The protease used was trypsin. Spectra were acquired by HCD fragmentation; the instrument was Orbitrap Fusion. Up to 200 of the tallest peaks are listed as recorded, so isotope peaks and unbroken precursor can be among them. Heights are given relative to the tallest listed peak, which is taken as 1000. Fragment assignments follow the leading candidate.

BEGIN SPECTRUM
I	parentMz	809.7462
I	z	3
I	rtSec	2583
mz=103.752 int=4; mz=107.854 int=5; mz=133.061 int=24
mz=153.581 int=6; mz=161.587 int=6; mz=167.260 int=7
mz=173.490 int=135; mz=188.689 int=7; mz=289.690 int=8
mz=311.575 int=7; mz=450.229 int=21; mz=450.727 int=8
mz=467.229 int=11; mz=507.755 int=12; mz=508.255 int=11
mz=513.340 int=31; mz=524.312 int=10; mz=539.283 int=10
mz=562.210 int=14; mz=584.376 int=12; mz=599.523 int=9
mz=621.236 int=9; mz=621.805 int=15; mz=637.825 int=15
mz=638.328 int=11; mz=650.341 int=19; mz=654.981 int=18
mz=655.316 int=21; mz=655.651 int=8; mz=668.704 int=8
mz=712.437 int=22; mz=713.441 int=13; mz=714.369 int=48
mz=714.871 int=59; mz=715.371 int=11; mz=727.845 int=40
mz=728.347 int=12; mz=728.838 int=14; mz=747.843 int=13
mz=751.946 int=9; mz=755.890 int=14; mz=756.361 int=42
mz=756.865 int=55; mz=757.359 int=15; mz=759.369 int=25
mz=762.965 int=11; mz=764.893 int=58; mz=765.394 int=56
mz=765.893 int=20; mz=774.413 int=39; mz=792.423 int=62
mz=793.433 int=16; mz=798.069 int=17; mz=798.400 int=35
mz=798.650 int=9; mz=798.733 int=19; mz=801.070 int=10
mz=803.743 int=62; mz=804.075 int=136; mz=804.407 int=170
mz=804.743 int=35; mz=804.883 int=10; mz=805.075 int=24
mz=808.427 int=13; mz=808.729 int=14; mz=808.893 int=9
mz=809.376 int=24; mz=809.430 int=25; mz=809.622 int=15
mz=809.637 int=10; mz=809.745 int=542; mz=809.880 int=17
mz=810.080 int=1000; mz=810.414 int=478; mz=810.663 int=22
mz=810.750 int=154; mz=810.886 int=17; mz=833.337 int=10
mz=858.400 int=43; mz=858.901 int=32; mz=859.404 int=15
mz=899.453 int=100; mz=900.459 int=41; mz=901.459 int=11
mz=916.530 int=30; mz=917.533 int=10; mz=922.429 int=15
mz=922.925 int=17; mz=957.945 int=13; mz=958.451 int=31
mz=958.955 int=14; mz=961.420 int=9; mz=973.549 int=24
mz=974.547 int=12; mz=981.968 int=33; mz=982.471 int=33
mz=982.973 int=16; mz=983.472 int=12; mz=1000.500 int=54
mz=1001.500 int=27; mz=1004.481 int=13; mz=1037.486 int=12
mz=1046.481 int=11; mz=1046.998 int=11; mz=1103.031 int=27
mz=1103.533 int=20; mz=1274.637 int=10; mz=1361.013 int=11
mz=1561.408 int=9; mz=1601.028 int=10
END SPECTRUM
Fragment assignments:
524.312,y4
899.453,y7 +PDY
450.229,y7(2+)
1000.500,y8 +T
621.805,y10(2+) +NQ
727.845,y12(2+) +PD
756.361,y13(2+) +G
858.400,y15(2+) +GF
922.429,y16(2+) +Q
957.945,y17(2+) +A
513.340,b5
584.376,b6 +A
712.437,b7 +Q
916.530,b9 +GF
973.549,b10 +G
650.341,b13(2+) +PDN
714.369,b14(2+) +Q
764.893,b15(2+) +T
747.843,y13-NH3(2+)
755.890,b15-H2O(2+)
803.743,precursor-H2O(3+)
804.075,precursor-NH3(3+)
809.745,precursor(3+)
450.727,y7(2+) iso1
713.441,b7 iso1
714.871,b14(2+) iso1
715.371,b14(2+) iso2
728.347,y12(2+) iso1
756.865,y13(2+) iso1
765.394,b15(2+) iso1
765.893,b15(2+) iso2
804.407,precursor-NH3(3+) iso1
804.743,precursor-NH3(3+) iso2
805.075,precursor-NH3(3+) iso3
810.080,precursor(3+) iso1
810.414,precursor(3+) iso2
810.750,precursor(3+) iso3
858.901,y15(2+) iso1
859.404,y15(2+) iso2
900.459,y7 iso1
901.459,y7 iso2
917.533,b9 iso1
922.925,y16(2+) iso1
974.547,b10 iso1
1001.500,y8 iso1
Sequence: TGKILAQGFGPDNQTPDYTYLK
Probability: 90%
Runners-up: none close
Intensity explained: 76%; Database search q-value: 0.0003